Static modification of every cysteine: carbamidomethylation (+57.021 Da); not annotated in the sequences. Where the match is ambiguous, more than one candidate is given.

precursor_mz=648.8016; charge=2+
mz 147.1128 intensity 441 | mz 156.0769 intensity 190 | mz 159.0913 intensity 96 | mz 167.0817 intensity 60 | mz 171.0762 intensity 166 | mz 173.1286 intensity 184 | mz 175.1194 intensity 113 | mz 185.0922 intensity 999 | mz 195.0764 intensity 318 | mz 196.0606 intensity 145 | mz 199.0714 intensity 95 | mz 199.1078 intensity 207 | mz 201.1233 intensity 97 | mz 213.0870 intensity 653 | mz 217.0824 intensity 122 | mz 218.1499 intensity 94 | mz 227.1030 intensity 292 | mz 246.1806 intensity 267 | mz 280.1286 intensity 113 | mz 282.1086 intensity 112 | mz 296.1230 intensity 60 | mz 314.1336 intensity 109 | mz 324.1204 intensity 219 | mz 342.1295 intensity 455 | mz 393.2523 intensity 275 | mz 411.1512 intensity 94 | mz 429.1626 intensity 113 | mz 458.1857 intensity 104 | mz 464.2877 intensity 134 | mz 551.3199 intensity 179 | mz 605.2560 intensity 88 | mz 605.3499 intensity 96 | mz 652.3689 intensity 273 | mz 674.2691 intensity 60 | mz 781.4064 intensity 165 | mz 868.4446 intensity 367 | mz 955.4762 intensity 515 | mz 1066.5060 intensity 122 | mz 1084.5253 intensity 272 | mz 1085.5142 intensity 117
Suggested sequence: DPESSETSAFVK (0.99)
Modifications: none | Elemental formula: C55H85N13O23 | Explained intensity: 78% | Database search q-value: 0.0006 | Protein: Carboxypeptidase (SCPEP1, F7ACF3) | Location: 437-448 | Protein's organism: Equus caballus | Measured neutral mass: 1295.589 Da | Residues whose order the peaks leave open: D1-P2
Interpreted peaks: y1 (147.1128), a2 (185.0922), b2-H2O (195.0764), internal-ES-H2O (199.0714), internal-PE-CO (199.1078), b2 (213.0870), internal-ES (217.0824), internal-PE (227.1030), y2 (246.1806), a3 (314.1336), b3-H2O (324.1204), b3 (342.1295), y3 (393.2523), b4-H2O (411.1512), b4 (429.1626), y4 (464.2877), y5 (551.3199), y6 (652.3689), y7 (781.4064), y8 (868.4446), y9 (955.4762), y10-H2O (1066.5060), y10 (1084.5253)

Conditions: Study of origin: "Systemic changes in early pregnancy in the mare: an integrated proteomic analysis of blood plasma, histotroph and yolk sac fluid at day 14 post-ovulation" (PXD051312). Species sampled: Equus caballus. Proteins were subjected to digestion with trypsin. Fragmented by HCD.